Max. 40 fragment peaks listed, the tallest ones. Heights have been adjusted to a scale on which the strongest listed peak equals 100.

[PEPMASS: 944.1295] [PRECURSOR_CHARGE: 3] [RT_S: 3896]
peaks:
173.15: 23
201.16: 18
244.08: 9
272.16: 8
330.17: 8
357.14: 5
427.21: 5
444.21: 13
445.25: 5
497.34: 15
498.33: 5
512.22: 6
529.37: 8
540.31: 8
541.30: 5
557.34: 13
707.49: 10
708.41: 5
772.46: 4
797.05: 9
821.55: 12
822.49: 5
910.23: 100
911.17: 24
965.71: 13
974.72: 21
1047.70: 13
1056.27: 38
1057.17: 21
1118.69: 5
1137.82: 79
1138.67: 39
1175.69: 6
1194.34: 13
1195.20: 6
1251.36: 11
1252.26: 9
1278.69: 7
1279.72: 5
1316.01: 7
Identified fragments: 173.15 [a2]; 201.16 [b2]; 272.16 [y2]; 330.17 [b3]; 427.21 [b4-NH3]; 444.21 [b4]; 445.25 [b4 isotope]; 497.34 [y4]; 498.33 [y4 isotope]; 529.37 [a5]; 540.31 [b5-NH3]; 557.34 [b5]; 707.49 [y6]; 708.41 [y6 isotope]; 797.05 [y15++]; 821.55 [y7]; 822.49 [y7 isotope]; 910.23 [y17++]; 965.71 [y18-H2O++]; 974.72 [y18++]; 1056.27 [y19++]; 1118.69 [y10]; 1137.82 [y20++]; 1175.69 [y11]; 1194.34 [y21++]; 1251.36 [y22++]; 1278.69 [y12]; 1279.72 [y12 isotope]
Candidate sequences:
* SLENIYYEPEGQECGPSINPLPKPR, 0.99
Modified residues: none
Mass error: +0.8 ppm
Bonds covered: 15 of 24
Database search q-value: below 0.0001
Protein match: DENN domain-containing protein 2C (Dennd2c, Q6P9P8)
Precursor neutral mass: 2829.367 Da

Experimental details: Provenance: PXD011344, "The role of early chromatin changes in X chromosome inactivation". This sample is of Mus musculus origin. enzyme=trypsin. Acquired on Orbitrap Fusion with HCD. Low-resolution MS/MS; allow 0.5 m/z on fragment masses.